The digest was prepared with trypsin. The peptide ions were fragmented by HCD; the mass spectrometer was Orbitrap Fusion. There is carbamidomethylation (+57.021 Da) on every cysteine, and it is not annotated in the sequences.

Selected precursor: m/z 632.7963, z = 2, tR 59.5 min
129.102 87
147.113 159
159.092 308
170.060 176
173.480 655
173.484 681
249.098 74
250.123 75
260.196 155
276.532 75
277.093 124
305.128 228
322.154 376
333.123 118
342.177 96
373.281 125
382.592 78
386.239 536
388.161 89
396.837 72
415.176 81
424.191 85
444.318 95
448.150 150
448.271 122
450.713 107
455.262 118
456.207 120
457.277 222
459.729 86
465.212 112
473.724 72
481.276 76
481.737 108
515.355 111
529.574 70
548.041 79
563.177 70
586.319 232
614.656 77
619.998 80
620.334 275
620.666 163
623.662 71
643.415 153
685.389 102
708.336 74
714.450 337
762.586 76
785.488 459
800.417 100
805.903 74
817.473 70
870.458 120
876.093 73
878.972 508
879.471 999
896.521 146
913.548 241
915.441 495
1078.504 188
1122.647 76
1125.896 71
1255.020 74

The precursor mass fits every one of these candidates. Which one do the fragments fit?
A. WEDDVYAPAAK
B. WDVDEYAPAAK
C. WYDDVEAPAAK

Candidate C. Matched ions (b and y): 5 for A, 5 for B and 8 for C.

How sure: 0.99
Peaks accounted for: y1 147.113, y4 386.239, y5 457.277, y6 586.319, y7 685.389, y8 800.417, y9 915.441, y10 1078.504, y1-H2O 129.102, a2 322.154, immonium W 159.092